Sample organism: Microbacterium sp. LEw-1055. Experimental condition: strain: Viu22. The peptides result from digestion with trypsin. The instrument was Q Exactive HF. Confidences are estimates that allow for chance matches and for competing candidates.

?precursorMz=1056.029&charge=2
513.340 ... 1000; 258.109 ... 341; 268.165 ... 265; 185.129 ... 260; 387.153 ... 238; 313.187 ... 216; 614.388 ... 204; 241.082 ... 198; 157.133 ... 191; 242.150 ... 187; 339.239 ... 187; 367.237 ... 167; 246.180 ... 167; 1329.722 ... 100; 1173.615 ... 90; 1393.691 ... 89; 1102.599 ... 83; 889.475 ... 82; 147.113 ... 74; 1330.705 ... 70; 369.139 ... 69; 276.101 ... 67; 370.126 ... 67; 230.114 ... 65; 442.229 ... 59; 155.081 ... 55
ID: ALQEEFGYANVM(+15.99)QTPGLVK (99%)
Modified residues: oxidation on M12
Matched intensity: 85%
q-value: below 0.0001
What each peak is: 147.11 = y1, 155.08 = PG internal, 157.13 = a2, 185.13 = b2, 230.11 = QT internal, 242.15 = LQ internal, 246.18 = y2, 258.11 = QE internal, 268.17 = PGL internal, 276.10 = M(+15.99)Q internal, 313.19 = b3, 369.14 = QEE-H2O internal, 387.15 = QEE internal, 442.23 = b4, 513.34 = y5, 614.39 = y6, 889.48 = y8, 1102.60 = y10, 1173.62 = y11, 1329.72 = y13-CH4SO, 1393.69 = y13